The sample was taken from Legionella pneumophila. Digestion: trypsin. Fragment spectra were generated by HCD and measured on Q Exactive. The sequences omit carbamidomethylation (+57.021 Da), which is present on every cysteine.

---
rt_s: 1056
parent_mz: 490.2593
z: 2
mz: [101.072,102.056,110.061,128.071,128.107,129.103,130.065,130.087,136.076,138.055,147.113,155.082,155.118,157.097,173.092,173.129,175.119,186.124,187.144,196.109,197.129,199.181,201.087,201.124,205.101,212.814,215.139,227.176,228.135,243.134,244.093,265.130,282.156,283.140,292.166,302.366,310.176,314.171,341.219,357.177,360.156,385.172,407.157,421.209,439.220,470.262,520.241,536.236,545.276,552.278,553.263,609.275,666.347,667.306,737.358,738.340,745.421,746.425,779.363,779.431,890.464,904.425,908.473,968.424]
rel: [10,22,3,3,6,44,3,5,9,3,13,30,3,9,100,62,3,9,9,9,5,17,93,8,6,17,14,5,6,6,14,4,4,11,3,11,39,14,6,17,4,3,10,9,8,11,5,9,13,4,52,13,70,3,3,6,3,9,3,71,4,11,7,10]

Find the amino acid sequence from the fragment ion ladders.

Since the precursor at m/z 490.2593 has charge 2+, its neutral mass is 978.504 Da.

Starting from water plus a proton (19.018), the y series reads from the C-terminus:
y1 147.113: +128.095 = K
y2 310.176: +163.063 = Y
y3 439.220: +129.044 = E
y4 553.263: +114.043 = N
y5 666.347: +113.084 = L/I
y6 779.431: +113.084 = L/I
y7 908.473: +129.042 = E
From: last y ion; to: whole peptide (MH+); difference: 71.04 = A

From a start of one proton (1.007), the b ions read from the N-terminal end:
b2 201.087: +200.080 = a gap (could be A + E, in either order)
b3 314.171: +113.084 = L/I

Peptide matched to the spectrum: AEIINEYK, computed mass 978.502 Da. The masses do not tell L from I, so that choice is not read from the ladders.

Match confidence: very high, 99%
Ion assignments: y1 +K 147.113; y2 +Y 310.176; y3 +E 439.220; y4 +N 553.263; y5 +I 666.347; y6 +I 779.431; y7 +E 908.473; b2 +AE 201.087; b3 +I 314.171; y1-H2O 129.103; y1-NH3 130.087; y2-H2O 292.166; y3-H2O 421.209; y4-NH3 536.236; y7-H2O 890.464; a2 173.092; internal-II-CO 199.181; internal-EI-CO 215.139; internal-II 227.176; internal-IN 228.135; internal-EI 243.134; internal-NE 244.093; internal-IIN 341.219; internal-INE 357.177; internal-NEY 407.157; internal-EIIN 470.262; internal-INEY 520.241; E immonium 102.056; Y immonium 136.076